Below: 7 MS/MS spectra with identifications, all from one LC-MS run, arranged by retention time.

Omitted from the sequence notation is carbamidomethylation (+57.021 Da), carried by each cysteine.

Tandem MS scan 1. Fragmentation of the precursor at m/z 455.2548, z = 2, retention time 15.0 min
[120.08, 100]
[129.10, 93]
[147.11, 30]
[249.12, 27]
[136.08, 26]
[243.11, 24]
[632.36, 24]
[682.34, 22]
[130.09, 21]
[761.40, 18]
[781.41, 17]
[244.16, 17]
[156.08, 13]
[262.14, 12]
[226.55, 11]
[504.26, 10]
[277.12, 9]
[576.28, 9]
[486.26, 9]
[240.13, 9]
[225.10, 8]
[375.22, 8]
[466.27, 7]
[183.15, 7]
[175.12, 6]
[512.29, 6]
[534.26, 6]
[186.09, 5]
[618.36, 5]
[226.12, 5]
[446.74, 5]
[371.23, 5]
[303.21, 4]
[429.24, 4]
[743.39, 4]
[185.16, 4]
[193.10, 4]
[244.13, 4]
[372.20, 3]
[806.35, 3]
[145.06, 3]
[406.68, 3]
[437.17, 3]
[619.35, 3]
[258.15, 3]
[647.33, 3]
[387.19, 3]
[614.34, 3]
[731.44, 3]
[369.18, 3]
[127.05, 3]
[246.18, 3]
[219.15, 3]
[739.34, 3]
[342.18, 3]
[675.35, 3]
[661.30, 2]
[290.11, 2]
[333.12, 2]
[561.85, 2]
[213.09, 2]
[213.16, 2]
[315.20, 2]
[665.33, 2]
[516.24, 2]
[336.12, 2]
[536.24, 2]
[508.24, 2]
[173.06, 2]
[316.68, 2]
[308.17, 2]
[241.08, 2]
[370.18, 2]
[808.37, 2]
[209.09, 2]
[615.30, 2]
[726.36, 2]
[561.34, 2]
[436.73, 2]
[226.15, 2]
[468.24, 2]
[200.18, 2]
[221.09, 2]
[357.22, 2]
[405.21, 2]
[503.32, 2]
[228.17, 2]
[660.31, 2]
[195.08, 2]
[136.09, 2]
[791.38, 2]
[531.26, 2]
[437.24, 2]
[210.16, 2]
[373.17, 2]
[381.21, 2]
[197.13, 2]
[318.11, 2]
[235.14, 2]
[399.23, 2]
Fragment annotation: 147.11 (y1); 246.18 (y2); 303.21 (y3); 466.27 (y4); 682.34 (y6); 781.41 (y7); 228.17 (b2); 315.20 (b3); 129.10 (y1-H2O); 130.09 (y1-NH3); 210.16 (b2-H2O); 200.18 (a2); 446.74 (prec-NH3²⁺); 136.08 (immonium Y)
Top candidate: KVSEYGVK (almost certain, 99%)
Probable co-eluting peptide: DGYM[Oxidation]NAPK [z=2] - 173.06 (b2); 244.16 (y2); 336.12 (b3); 429.24 (y4); 576.28 (y5); 739.34 (y6)

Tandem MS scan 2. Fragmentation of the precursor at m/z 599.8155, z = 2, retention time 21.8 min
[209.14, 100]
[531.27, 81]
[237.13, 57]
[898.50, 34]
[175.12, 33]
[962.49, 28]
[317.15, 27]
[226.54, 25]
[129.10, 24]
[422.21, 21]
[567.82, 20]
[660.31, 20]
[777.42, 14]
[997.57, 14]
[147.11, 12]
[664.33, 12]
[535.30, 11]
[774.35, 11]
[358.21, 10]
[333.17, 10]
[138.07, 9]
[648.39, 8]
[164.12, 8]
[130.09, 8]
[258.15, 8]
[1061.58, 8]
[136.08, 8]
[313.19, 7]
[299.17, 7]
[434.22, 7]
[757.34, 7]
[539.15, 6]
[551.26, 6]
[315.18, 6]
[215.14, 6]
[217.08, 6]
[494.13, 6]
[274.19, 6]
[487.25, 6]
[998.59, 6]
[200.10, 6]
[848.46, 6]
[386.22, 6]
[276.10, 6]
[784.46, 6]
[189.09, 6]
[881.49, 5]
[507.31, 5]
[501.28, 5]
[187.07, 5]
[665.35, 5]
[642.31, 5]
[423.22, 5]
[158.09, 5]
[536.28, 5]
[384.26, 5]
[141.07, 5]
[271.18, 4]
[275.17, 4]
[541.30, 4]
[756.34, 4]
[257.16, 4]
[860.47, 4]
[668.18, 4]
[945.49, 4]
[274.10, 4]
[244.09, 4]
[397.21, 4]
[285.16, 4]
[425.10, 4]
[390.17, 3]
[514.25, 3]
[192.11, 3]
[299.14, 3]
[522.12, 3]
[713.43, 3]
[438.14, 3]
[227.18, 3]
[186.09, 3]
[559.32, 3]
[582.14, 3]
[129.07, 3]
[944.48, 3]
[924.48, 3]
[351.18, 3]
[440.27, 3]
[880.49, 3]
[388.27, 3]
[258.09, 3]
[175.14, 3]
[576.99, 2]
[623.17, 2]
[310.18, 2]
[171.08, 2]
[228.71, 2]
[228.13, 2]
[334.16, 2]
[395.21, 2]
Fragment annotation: 147.11 (y1); 275.17 (y2); 551.26 (y4); 664.33 (y5); 848.46 (y7); 962.49 (y8); 1061.58 (y9); 237.13 (b2); 351.18 (b3); 422.21 (b4); 535.30 (b5); 648.39 (b6); 777.42 (b7); 924.48 (b8); 129.10 (y1-H2O); 130.09 (y1-NH3); 257.16 (y2-H2O); 258.15 (y2-NH3); 358.21 (y3-CH4SO); 487.25 (y4-CH4SO); 898.50 (y8-CH4SO); 944.48 (y8-H2O); 997.57 (y9-CH4SO); 333.17 (b3-H2O); 209.14 (a2); 507.31 (a5); 567.82 (prec-CH4SO²⁺); 285.16 (internal VNA); 299.17 (internal NAI); 390.17 (internal LEM[Oxidation])
Top candidate: HVNAILEM[Oxidation]QK (almost certain, 99%)

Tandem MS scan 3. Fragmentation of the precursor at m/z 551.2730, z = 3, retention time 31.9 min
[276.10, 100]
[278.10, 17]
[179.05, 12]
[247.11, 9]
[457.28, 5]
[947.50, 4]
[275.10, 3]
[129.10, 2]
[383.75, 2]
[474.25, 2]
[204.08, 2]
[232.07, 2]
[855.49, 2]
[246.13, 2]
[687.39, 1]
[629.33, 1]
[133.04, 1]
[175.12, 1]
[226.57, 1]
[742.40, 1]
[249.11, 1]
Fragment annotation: 175.12 (y1); 687.39 (y8); 947.50 (y10); 474.25 (y10²⁺); 232.07 (b2); 133.04 (a1); 204.08 (a2)
Top candidate: CAVM[Oxidation]NLPYGGGKGGVR (highly likely, 90%)

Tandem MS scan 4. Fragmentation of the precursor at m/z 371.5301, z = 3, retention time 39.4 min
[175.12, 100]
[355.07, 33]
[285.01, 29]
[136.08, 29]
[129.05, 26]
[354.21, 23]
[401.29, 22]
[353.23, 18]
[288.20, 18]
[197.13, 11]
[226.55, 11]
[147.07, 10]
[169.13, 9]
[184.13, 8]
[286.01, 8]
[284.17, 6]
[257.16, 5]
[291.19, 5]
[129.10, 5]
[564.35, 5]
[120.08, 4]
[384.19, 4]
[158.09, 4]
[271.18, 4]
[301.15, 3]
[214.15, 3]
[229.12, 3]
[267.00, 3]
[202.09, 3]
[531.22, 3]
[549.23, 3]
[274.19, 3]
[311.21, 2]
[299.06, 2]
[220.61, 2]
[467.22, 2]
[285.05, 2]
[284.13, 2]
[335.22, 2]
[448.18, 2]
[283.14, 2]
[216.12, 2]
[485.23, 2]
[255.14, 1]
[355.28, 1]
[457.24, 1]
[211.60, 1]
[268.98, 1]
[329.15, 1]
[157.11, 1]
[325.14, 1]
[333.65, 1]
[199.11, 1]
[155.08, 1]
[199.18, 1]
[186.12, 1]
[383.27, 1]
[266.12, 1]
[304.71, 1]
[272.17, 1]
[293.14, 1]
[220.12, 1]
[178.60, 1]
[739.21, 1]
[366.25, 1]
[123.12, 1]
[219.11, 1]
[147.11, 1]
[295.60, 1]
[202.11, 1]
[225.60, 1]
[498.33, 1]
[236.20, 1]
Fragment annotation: 175.12 (y1); 288.20 (y2); 401.29 (y3); 564.35 (y4); 186.12 (b2); 301.15 (b3); 448.18 (b4); 549.23 (b5); 157.11 (y1-H2O); 158.09 (y1-NH3); 271.18 (y2-NH3); 383.27 (y3-H2O); 283.14 (b3-H2O); 284.13 (b3-NH3); 384.19 (b4-CH4SO); 485.23 (b5-CH4SO); 531.22 (b5-H2O); 266.12 (b5-H2O²⁺); 136.08 (immonium Y)
Top candidate: KGDM[Oxidation]TYILR (almost certain, 99%)

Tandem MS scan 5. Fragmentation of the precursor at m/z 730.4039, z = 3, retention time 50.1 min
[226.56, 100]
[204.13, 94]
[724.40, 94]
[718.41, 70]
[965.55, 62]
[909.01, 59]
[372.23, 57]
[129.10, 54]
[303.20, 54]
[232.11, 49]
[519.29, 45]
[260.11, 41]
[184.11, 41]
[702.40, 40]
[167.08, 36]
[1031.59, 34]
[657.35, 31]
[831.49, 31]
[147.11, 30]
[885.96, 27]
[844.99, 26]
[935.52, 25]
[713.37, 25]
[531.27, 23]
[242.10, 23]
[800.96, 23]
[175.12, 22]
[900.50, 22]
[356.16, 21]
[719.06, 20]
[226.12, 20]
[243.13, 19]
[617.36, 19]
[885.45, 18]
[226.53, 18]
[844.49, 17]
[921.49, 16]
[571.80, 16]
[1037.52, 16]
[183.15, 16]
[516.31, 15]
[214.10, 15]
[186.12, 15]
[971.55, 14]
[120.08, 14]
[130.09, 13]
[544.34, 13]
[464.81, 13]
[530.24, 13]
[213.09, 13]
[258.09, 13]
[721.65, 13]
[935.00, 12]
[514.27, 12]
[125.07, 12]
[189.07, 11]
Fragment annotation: 147.11 (y1); 204.13 (y2); 303.20 (y3); 516.31 (y6); 617.36 (y7); 718.41 (y8); 831.49 (y9); 800.96 (y16²⁺); 844.49 (y17²⁺); 909.01 (y18²⁺); 965.55 (y19²⁺); 260.11 (b2); 129.10 (y1-H2O); 130.09 (y1-NH3); 186.12 (y2-H2O); 900.50 (y18-NH3²⁺); 242.10 (b2-H2O); 356.16 (b3-NH3); 885.45 (b17-H2O²⁺); 885.96 (b17-NH3²⁺); 935.00 (b18-H2O²⁺); 232.11 (a2); 724.40 (prec-H2O³⁺); 243.13 (internal IE); 844.99 (y17²⁺ 13C)
Top candidate: QMIESLKRGDTVITTGGVVGK (almost certain, 99%)

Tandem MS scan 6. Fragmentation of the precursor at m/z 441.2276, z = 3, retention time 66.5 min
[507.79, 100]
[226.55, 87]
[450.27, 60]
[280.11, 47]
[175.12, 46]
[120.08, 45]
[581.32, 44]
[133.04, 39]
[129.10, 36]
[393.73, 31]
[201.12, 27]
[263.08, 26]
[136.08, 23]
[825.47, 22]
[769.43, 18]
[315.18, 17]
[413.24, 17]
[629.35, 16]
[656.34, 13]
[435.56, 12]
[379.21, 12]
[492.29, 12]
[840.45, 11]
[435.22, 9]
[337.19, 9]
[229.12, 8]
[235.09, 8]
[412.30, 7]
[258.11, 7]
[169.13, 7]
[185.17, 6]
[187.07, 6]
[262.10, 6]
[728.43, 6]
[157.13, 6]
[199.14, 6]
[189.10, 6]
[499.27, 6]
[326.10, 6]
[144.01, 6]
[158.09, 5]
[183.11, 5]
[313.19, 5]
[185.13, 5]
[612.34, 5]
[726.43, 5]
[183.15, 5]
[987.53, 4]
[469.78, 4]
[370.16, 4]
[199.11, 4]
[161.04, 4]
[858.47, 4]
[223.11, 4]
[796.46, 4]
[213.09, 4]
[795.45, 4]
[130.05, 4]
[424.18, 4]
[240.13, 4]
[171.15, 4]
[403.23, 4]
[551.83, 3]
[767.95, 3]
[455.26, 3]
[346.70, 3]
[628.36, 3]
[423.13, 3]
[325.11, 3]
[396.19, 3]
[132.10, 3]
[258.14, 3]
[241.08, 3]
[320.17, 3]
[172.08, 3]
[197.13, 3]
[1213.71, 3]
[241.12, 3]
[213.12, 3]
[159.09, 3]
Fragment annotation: 175.12 (y1); 403.23 (y3); 337.19 (y5²⁺); 393.73 (y6²⁺); 450.27 (y7²⁺); 507.79 (y8²⁺); 581.32 (y9²⁺); 423.13 (b3); 158.09 (y1-NH3); 656.34 (y5-NH3); 769.43 (y6-NH3); 499.27 (y8-NH3²⁺); 133.04 (a1); 280.11 (a2); 435.22 (prec-H2O³⁺); 201.12 (internal DI-CO); 229.12 (internal DI); 120.08 (immonium F); 435.56 (prec-H2O³⁺ 13C)
Top candidate: CFDILNRLDR (almost certain, 99%)

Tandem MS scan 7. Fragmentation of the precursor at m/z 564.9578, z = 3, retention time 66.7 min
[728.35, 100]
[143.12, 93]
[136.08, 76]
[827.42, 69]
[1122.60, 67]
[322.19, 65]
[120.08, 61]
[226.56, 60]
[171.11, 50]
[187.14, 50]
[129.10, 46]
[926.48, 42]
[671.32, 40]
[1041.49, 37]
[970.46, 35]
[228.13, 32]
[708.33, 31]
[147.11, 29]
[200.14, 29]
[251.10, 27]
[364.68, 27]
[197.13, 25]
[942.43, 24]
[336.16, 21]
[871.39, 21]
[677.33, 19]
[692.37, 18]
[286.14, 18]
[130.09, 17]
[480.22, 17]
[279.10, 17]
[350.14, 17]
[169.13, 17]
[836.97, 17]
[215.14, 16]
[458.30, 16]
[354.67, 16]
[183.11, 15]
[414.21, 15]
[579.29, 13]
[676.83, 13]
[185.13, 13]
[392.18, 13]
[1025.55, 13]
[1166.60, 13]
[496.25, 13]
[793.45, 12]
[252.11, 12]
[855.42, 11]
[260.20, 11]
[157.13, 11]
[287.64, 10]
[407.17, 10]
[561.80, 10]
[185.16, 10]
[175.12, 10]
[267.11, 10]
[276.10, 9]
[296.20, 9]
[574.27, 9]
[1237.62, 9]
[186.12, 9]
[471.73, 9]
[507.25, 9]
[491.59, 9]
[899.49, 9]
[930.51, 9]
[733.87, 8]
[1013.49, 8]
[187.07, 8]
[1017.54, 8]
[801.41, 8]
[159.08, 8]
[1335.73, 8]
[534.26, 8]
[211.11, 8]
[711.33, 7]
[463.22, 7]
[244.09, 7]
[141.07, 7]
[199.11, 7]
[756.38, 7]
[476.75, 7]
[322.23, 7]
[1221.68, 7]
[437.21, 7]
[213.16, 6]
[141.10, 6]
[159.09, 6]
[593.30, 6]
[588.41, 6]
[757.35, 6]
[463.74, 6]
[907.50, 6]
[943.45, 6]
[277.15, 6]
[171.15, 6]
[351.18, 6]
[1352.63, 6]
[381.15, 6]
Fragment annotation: 147.11 (y1); 260.20 (y2); 458.30 (y4); 793.45 (y7); 930.51 (y8); 1017.54 (y9); 1352.63 (y12); 676.83 (y12²⁺); 228.13 (b2); 129.10 (y1-H2O); 130.09 (y1-NH3); 211.11 (b2-NH3); 708.33 (b13-H2O²⁺); 200.14 (a2); 120.08 (immonium F); 136.08 (immonium Y); 677.33 (y12²⁺ 13C)
Top candidate: INIGDYSHTSFPTIK (almost certain, 99%)

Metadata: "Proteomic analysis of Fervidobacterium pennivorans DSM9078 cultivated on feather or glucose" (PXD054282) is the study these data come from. The sample was obtained from Fervidobacterium pennivorans DSM 9078. Sample details: strain: DSM 9078; genome: CP003260. Peptides were produced with trypsin as the protease. Instrument used: Orbitrap Exploris 480.